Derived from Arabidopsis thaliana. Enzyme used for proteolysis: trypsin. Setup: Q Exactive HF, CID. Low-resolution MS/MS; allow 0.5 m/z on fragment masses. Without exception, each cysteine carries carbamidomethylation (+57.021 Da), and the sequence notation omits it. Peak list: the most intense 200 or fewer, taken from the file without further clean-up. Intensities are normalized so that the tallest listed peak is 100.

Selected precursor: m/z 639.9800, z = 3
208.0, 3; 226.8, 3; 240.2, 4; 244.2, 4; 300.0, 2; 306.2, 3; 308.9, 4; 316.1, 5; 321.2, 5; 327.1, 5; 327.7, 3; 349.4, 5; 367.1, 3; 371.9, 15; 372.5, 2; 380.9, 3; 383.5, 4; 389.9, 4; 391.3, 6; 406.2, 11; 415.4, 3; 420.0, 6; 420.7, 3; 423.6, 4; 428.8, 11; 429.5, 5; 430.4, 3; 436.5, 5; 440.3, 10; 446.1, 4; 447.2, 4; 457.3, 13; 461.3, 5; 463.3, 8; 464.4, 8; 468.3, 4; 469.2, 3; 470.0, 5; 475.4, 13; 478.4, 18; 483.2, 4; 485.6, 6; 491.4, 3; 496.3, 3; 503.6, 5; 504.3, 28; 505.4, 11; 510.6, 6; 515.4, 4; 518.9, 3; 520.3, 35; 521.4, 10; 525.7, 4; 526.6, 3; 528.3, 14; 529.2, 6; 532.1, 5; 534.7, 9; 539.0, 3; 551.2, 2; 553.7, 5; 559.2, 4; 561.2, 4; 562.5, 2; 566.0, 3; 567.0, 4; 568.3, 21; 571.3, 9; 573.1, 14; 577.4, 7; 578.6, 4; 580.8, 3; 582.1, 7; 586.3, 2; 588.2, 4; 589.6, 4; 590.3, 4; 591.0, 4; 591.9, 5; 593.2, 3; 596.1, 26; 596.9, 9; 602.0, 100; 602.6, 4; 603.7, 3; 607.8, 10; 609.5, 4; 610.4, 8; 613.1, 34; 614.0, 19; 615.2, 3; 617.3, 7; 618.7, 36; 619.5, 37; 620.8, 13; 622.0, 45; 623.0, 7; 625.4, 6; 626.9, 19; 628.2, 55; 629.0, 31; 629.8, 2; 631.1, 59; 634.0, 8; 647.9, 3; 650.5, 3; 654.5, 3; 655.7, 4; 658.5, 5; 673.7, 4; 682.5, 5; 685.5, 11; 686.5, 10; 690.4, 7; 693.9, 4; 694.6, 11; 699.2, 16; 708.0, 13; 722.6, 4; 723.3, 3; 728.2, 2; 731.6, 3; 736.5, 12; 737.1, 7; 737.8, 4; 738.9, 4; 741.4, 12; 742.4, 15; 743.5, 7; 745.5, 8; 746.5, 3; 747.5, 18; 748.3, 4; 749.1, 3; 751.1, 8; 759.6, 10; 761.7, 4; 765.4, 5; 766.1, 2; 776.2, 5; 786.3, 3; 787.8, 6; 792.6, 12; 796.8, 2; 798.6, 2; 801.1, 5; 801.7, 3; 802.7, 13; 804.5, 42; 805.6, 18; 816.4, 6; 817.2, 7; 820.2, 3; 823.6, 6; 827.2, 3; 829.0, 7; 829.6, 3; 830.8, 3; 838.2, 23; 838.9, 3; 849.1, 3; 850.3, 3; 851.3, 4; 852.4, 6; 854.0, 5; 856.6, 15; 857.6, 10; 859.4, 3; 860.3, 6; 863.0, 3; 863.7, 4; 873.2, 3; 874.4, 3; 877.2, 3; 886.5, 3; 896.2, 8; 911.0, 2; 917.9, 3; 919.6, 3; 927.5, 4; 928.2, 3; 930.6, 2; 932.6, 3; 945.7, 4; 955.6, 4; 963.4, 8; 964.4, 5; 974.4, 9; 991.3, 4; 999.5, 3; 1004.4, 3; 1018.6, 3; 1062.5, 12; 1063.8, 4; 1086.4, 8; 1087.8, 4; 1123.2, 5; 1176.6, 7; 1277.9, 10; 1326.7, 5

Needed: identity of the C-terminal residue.
That is lysine (K).

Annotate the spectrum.
244.2 -> y2, 504.3 -> y4, 742.4 -> y6, 371.9 -> y6^2+, 856.6 -> y7, 428.8 -> y7^2+, 955.6 -> y8, 478.4 -> y8^2+, 622.0 -> y11^2+, 736.5 -> y13^2+, 534.7 -> y14^3+, 602.0 -> y16^3+, 963.4 -> b9, 1062.5 -> b10, 1176.6 -> b11, 708.0 -> b13^2+, 838.2 -> b15^2+, 745.5 -> b7-18, 505.4 -> y4 isotope, 743.5 -> y6 isotope, 746.5 -> b7-18 isotope, 857.6 -> y7 isotope, 964.4 -> b9 isotope

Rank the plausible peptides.
DSDETKSTVVNTHLM(+15.99)PK - 99%

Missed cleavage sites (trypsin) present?
1, namely after K6.

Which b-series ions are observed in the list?
b9, b10, b11, b13 and b15.

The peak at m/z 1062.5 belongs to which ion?
The ion b10 gives the peak at m/z 1062.5; it corresponds to the first 10 residues (DSDETKSTVV), charge 1+.